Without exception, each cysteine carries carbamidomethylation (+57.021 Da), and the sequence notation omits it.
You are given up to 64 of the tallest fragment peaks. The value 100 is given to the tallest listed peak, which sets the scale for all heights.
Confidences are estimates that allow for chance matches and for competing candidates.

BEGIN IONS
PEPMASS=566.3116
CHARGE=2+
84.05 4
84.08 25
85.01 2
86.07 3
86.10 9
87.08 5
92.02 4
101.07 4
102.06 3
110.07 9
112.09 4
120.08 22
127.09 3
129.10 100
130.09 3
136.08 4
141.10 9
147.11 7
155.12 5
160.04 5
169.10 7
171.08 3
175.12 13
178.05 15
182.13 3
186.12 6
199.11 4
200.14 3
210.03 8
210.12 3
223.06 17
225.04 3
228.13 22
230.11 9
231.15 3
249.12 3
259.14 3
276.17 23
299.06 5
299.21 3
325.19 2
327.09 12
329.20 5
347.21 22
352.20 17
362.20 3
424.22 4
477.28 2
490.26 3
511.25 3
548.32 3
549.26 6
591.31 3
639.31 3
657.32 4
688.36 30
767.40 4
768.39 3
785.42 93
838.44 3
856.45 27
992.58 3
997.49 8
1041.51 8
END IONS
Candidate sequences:
1) FKAPPTGASQK 99%
Modified residues: none; Monoisotopic mass: 1130.6084 Da; Precursor error: +0.2 ppm; Explained intensity: 61%; Organism: Mus musculus; Stretches of unproven order: F1-K2, G7-A8, S9-Q10
Peaks accounted for: {"Q-17 immonium": 84.05, "K-17 immonium": 84.08, "Q immonium": 101.07, "F immonium": 120.08, "y1-18": 129.10, "y1-17": 130.09, "y1": 147.11, "TGA internal": 230.11, "b2-17": 259.14, "b2": 276.17, "b3-18": 329.20, "b3": 347.21, "y3": 362.20, "PPTGA internal": 424.22, "y5": 490.26, "PPTGAS internal": 511.25, "y6": 591.31, "y7": 688.36, "y8-18": 767.40, "y8-17": 768.39, "y8": 785.42, "y9-18": 838.44, "y9": 856.45}

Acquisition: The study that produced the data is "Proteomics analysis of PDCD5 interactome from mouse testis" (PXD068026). Taxon: Mus musculus. Experimental condition: material: testis; genotype: wild type; extract: PDCD5 immunoprecipitate. enzyme=trypsin. Run on Q Exactive Plus. Charge deconvolution was applied to those fragments whose charge was readable.